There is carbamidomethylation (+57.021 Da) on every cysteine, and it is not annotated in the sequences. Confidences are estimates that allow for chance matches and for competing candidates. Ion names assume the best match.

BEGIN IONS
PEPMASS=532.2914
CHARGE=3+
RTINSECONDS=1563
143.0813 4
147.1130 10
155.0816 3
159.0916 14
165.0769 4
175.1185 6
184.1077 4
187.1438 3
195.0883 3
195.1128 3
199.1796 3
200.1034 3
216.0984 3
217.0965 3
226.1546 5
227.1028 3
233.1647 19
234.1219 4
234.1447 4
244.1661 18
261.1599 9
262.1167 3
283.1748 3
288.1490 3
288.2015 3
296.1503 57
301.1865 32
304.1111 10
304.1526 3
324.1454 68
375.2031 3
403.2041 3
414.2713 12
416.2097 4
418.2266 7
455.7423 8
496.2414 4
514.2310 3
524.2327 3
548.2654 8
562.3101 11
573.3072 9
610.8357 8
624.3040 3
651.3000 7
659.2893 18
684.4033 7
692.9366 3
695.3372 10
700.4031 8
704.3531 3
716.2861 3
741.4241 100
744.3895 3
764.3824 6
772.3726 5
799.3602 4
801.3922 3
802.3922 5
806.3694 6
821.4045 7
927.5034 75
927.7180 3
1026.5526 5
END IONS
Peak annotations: 147.1130 = y1+ | 234.1447 = y2+ | 418.2266 = y4+ | 700.4031 = y7+ | 1026.5526 = y11+ | 562.3101 = y12++ | 610.8357 = y13++ | 261.1599 = b2+ | 375.2031 = b3+ | 304.1526 = y3-NH3+ | 233.1647 = a2+
Best match: LFNPPPASAPGKPSSK, probability 0.90
Backbone bonds with an ion: 8 of 15
From protein: Transmembrane anterior posterior transformation 1 (TAPT1, F1MN55)
Position in protein: 665-680
Observed mass: 1593.852 Da
Likely also present: HWGGNVLGPK (2+, m/z 532.79): 244.1661 = y2+ | 301.1865 = y3+ | 324.1454 = b2+ | 414.2713 = y4+ | 651.3000 = b6+ | 684.4033 = y7+ | 741.4241 = y8+ | 764.3824 = b7+ | 821.4045 = b8+ | 927.5034 = y9+

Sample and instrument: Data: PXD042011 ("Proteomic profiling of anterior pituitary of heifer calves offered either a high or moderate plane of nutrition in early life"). organism=Bos taurus. Recorded for this sample: material: anterior pituitary; treatment: high plane of nutrition; time: 21 weeks of age. Digested with trypsin. The measurements used Q Exactive HF as the mass spectrometer and HCD for fragmentation.